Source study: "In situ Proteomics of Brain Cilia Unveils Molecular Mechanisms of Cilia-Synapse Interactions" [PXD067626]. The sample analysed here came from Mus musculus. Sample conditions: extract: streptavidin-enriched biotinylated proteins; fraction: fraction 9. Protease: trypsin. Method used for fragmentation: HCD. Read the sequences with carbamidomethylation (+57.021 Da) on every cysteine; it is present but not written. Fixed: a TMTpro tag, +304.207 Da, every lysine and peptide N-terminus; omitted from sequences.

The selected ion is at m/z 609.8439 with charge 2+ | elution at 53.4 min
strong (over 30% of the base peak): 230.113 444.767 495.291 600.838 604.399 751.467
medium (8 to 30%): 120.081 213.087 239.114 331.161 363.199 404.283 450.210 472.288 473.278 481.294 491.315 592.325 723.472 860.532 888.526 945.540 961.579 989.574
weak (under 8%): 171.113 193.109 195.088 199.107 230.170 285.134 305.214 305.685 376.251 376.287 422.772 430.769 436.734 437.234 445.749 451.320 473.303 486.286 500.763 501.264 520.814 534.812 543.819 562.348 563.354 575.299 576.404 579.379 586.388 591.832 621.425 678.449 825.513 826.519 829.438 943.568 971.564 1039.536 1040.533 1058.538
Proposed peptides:
  VSLFHTPN (0.99)
Chemical formula: C50[13C]7H88N12[15N]2O15
Explained intensity: 78%
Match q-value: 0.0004
From protein: CDP-diacylglycerol--glycerol-3-phosphate 3-phosphatidyltransferase, mitochondrial (Pgs1, Q8BHF7)
Residues: 189-196
Protein's organism: Mus musculus
Observed mass: 1217.673 Da
Residues whose order the peaks leave open: none
Assigned peaks:
120.081	immonium F
171.113	TP-CO internal
199.107	TP internal
213.087	y_2-NH3
230.113	y_2
239.114	HT internal
285.134	FH internal
305.214	intact tag
331.161	y_3
376.287	a_1
404.283	b_1
444.767	b_5^2
450.210	y_4-H2O
473.303	b_2-H2O
486.286	b_6-H2O^2
491.315	b_2
495.291	b_6^2
534.812	b_7-H2O^2
543.819	b_7^2
576.404	a_3
586.388	b_3-H2O
600.838	prec-H2O^2
604.399	b_3
723.472	a_4
751.467	b_4
860.532	a_5
888.526	b_5
961.579	a_6
971.564	b_6-H2O
989.574	b_6